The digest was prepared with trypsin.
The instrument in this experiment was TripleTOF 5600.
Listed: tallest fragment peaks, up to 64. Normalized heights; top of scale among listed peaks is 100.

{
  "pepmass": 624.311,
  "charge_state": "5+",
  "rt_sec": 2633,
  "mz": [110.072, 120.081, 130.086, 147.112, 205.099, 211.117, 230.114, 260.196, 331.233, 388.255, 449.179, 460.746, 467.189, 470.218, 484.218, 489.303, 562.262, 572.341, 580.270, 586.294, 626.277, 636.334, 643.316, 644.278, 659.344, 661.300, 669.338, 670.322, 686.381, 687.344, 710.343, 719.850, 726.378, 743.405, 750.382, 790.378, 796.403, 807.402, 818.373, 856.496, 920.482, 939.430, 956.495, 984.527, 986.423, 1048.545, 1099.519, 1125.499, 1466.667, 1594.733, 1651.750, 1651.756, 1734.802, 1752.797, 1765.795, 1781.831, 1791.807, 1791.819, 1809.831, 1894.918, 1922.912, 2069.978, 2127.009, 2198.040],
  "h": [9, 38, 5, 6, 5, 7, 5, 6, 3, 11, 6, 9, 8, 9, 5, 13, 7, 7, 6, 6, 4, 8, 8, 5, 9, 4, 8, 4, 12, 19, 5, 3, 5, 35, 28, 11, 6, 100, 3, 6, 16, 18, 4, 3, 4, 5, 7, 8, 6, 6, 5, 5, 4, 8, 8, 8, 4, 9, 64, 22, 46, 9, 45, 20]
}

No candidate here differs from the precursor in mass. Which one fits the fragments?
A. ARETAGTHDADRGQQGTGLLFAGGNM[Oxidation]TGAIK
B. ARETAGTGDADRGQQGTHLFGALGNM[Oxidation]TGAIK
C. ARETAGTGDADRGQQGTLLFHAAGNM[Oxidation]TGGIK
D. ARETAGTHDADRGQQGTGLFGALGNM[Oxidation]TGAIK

Option: D; peptide: ARETAGTHDADRGQQGTGLFGALGNM[Oxidation]TGAIK.

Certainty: almost certain
Explained peaks: y(1) at 147.112 | y(2) at 260.196 | y(3) at 331.233 | y(4) at 388.255 | y(5) at 489.303 | y(6) at 636.334 | y(7) at 750.382 | y(8) at 807.402 | y(9) at 920.482 | y(9)^2+ at 460.746 | y(11) at 1048.545 | b(6) at 586.294 | b(7) at 687.344 | b(9) at 939.430 | b(9)^2+ at 470.218 | b(11) at 1125.499 | b(14) at 1466.667 | b(15) at 1594.733 | b(16) at 1651.756 | b(17) at 1752.797 | b(18) at 1809.831 | b(19) at 1922.912 | b(20) at 2069.978 | b(21) at 2127.009 | b(22) at 2198.040 | b(22)^2+ at 1099.519 | y(1)-NH3 at 130.086 | y(6)-CH4SO at 572.341 | y(7)-CH4SO at 686.381 | y(8)-CH4SO at 743.405 | y(8)-NH3 at 790.378 | b(2)-NH3 at 211.117 | b(7)-H2O at 669.338 | b(7)-NH3 at 670.322 | b(13)-NH3^2+ at 661.300 | b(17)-H2O at 1734.802 | b(18)-H2O at 1791.807 | a(7) at 659.344 | a(18) at 1781.831 | a(19) at 1894.918 | internal FG at 205.099 | internal TAG at 230.114 | immonium H at 110.072 | immonium F at 120.081